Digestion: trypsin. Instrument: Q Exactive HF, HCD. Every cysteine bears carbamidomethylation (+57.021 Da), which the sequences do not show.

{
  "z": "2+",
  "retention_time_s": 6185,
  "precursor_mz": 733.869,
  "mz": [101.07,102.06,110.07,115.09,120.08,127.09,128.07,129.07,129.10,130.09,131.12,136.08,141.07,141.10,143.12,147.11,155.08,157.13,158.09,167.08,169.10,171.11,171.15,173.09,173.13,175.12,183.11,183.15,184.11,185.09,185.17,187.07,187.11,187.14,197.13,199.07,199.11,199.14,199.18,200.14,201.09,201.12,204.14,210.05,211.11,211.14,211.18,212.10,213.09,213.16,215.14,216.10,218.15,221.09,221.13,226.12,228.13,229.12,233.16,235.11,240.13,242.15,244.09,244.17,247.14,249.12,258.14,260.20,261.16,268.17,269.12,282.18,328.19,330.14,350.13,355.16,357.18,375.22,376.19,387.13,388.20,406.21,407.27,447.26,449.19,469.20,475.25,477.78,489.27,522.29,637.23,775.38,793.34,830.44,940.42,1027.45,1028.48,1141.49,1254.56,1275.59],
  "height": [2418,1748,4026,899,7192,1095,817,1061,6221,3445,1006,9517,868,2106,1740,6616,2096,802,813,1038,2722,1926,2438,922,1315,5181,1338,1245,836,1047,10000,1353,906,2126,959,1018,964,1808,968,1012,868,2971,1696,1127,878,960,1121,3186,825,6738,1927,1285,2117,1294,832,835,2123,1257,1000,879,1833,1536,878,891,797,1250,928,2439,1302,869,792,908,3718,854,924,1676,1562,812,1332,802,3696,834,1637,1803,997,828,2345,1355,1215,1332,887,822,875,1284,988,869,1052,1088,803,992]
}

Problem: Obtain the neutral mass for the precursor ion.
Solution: Using (m/z − 1.00728) × 2, the mass is 1465.723 Da.

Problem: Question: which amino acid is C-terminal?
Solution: K, lysine.

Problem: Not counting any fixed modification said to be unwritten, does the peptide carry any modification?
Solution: The answer is yes: oxidation on W11.

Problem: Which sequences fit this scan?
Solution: IVLNSFSNGEW[+15.9949]GK
Estimated confidence: 90%

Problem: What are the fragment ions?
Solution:
m/z 147.11: y1+
m/z 204.14: y2+
m/z 406.21: y3+
m/z 793.34: y7+
m/z 940.42: y8+
m/z 1027.45: y9+
m/z 1141.49: y10+
m/z 1254.56: y11+
m/z 213.16: b2+
m/z 129.10: y1-H2O+
m/z 130.09: y1-NH3+
m/z 187.11: y2-NH3+
m/z 388.20: y3-H2O+
m/z 185.17: a2+
m/z 102.06: immonium E
m/z 120.08: immonium F

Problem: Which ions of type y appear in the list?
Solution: y1, y2, y3, y7, y8, y9, y10 and y11.

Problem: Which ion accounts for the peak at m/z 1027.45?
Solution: m/z 1027.45 = y9+; the last 9 residues (SFSNGEWGK), charge 1+.